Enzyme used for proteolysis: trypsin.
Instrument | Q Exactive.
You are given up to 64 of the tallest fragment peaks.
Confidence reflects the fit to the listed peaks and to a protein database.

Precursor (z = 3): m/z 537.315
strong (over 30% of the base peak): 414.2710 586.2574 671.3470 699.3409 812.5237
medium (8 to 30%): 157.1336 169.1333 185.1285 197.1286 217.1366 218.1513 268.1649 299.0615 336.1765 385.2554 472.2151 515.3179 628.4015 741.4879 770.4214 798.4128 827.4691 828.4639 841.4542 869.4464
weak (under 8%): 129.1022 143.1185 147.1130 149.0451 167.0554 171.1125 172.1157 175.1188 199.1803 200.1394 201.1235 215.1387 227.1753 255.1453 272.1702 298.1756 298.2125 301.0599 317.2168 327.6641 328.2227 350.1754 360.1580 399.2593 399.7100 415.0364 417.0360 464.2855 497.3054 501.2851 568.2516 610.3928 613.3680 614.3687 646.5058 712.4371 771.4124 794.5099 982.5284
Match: ERADNLVALLTPVAK [confident, 99%]
Modifications: none; Molecular formula: C71H124N20O22; Theoretical neutral mass: 1608.9199 Da; Share of listed intensity explained: 78%; Precursor neutral mass: 1608.923 Da; Order not shown by the fragments: E1-D4
Fragment assignments:
m/z 699.3409: b6
m/z 414.2710: y4
m/z 586.2574: b5
m/z 671.3470: a6
m/z 812.5237: y8
m/z 628.4015: y6
m/z 515.3179: y5
m/z 869.4464: b8
m/z 218.1513: y2
m/z 798.4128: b7
m/z 741.4879: y7
m/z 472.2151: b4
m/z 268.1649: int. PVA
m/z 157.1336: int. AL-28
m/z 169.1333: int. PV-28
m/z 841.4542: a8
m/z 185.1285: int. AL
m/z 197.1286: int. PV
m/z 610.3928: y6-18
m/z 298.2125: int. ALL
m/z 497.3054: y5-18
m/z 982.5284: b9
m/z 215.1387: int. LT
m/z 794.5099: y8-18
m/z 171.1125: int. VA
m/z 200.1394: y2-18
m/z 129.1022: y1-18
m/z 399.2593: int. ALLT
m/z 298.1756: int. TPV
m/z 143.1185: int. VA-28
m/z 201.1235: y2-17
m/z 328.2227: int. LLT
m/z 399.7100: b7^2
m/z 227.1753: int. LL
m/z 350.1754: b6^2
m/z 568.2516: b5-18
m/z 317.2168: y3
m/z 147.1130: y1
m/z 199.1803: int. LL-28
Likely interfering peptide: MLDVLDIPR, charge 2, m/z 536.30; its peaks: y1 175.1188, y2 272.1702, b3 360.1580, y3 385.2554, y5 613.3680, y6 712.4371